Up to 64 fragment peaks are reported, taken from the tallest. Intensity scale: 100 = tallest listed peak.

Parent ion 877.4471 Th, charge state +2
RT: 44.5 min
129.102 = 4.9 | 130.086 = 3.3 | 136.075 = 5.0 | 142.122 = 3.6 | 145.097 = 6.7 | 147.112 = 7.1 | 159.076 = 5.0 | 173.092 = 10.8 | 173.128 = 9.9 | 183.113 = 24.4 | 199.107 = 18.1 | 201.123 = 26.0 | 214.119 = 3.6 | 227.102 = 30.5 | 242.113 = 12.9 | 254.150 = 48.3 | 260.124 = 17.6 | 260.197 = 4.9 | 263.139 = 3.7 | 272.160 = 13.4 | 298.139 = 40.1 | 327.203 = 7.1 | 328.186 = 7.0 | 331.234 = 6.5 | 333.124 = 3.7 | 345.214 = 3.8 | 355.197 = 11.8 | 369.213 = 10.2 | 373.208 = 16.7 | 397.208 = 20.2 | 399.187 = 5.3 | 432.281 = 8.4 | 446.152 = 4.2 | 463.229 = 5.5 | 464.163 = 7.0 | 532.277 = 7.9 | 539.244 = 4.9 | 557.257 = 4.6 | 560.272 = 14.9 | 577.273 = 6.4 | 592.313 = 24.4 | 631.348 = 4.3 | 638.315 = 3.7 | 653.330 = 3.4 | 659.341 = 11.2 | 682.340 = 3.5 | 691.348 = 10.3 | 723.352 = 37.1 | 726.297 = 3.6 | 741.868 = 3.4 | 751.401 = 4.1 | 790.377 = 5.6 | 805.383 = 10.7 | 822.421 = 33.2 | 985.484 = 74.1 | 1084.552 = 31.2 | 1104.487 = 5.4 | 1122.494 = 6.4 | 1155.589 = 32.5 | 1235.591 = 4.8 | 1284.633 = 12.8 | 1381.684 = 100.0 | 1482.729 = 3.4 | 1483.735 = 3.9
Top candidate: ISATPEAVYVMC(+57.02)TAIK, probability 0.99
Mods: carbamidomethylation on C12
Formula: C77H128N18O24S2
Theoretical neutral mass: 1752.8790 Da
Matched intensity: 87%
Bonds covered: 14 of 15
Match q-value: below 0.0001
Neutral mass: 1752.880 Da
Peak annotations: 129.102 (y1-H2O), 130.086 (y1-NH3), 136.075 (imm. Y), 145.097 (int AT-CO), 147.112 (y1), 159.076 (int SA), 173.092 (int AT), 173.128 (a2), 183.113 (b2-H2O), 199.107 (int TP), 201.123 (b2), 227.102 (int PE), 242.113 (int SAT-H2O), 254.150 (b3-H2O), 260.124 (int SAT), 260.197 (y2), 263.139 (int VY), 272.160 (b3), 298.139 (int PEA), 331.234 (y3), 333.124 (int C(+57.02)TA), 345.214 (a4), 355.197 (b4-H2O), 373.208 (b4), 397.208 (int PEAV), 399.187 (int ATPE), 432.281 (y4), 464.163 (int MC(+57.02)TA), 560.272 (int PEAVY), 592.313 (y5), 659.341 (int PEAVYV), 682.340 (y12-H2O^2), 691.348 (y12^2), 723.352 (y6), 741.868 (y13^2), 751.401 (b8-H2O), 822.421 (y7), 985.484 (y8), 1084.552 (y9), 1155.589 (y10), 1284.633 (y11), 1381.684 (y12), 1482.729 (y13), 1483.735 (y13 isotope)

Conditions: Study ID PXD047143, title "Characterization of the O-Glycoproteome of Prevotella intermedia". organism=Prevotella intermedia ATCC 25611 = DSM 20706. Recorded for this sample: strain: ATCC 25611. Cleaved with trypsin. Instrument used: Orbitrap Fusion Lumos.